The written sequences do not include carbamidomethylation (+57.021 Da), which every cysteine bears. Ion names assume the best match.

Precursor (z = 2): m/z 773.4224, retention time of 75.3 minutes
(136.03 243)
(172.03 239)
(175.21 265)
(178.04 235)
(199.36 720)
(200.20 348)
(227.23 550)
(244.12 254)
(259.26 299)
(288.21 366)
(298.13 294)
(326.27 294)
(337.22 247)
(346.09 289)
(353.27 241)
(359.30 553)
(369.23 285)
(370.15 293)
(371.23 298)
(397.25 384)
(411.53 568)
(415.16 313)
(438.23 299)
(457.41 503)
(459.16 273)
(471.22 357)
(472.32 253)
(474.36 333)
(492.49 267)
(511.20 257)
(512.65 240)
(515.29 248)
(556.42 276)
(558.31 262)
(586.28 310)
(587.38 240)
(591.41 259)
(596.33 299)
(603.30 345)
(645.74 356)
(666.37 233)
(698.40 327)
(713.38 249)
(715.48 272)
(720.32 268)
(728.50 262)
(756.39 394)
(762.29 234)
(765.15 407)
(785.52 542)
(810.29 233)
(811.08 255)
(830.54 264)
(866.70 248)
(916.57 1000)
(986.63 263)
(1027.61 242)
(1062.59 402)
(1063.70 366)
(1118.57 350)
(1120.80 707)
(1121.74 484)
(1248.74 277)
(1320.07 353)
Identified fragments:
m/z 175.21: y_1
m/z 199.36: a_2
m/z 227.23: b_2
m/z 288.21: y_2
m/z 298.13: b_3
m/z 359.30: y_3
m/z 415.16: y_7++
m/z 459.16: y_8++
m/z 715.48: y_6
m/z 916.57: y_8
m/z 1120.80: y_10
m/z 1121.74: y_10 13C
m/z 1248.74: y_11
Shortlist:
- LLAQGFSNQDIALR (prob. 0.99)
Elemental formula: C68H112N20O21; Precursor mass error: -0.5 ppm; Matched intensity: 28%; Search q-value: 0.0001; Protein match: DNA-binding response regulator (DR_0432, Q9RX83); Precursor neutral mass: 1544.830 Da

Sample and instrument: Proteins were subjected to digestion with trypsin. MS2 fragmentation method: HCD. Low-resolution MS/MS; allow 0.5 m/z on fragment masses.